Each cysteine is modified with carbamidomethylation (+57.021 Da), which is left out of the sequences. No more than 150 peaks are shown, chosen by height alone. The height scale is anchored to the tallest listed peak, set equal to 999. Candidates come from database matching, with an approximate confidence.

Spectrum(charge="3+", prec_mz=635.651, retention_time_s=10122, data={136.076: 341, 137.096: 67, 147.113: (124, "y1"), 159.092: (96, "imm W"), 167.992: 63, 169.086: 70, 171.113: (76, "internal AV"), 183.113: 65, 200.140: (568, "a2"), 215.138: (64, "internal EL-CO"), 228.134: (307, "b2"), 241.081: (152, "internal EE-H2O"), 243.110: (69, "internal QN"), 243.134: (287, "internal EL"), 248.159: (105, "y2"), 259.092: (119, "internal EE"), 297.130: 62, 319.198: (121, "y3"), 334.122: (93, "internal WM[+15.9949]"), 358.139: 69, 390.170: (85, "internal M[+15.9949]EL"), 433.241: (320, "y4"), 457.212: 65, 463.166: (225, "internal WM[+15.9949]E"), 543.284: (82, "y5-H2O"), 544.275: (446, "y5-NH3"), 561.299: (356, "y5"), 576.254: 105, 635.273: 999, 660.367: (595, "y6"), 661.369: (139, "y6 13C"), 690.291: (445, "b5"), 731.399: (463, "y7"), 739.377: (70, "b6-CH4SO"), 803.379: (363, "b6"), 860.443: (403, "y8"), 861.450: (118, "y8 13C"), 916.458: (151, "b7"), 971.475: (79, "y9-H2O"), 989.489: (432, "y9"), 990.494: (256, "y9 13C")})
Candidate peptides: {"NIWM[+15.9949]ELLEEAVQNATK": "99%"}
Mods: oxidation on M4; Elemental formula: C83H133N21O28S; Calculated mass: 1903.9350 Da; Explained intensity: 79%; Backbone bonds with an ion: 12 of 15; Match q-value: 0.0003; Protein's organism: Mus musculus; Measured neutral mass: 1903.931 Da

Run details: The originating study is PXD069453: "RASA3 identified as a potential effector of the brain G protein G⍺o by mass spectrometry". The specimen is from Mus musculus. The sample: material: whole brain lysate immunoprecipitate; treatment: anti-Gαo IP, GDP; dose: 100 µM nucleotide; extract: gel plug in-gel tryptic digest. Peptides were produced with trypsin as the protease. Instrument: Q Exactive Plus; fragmentation: HCD.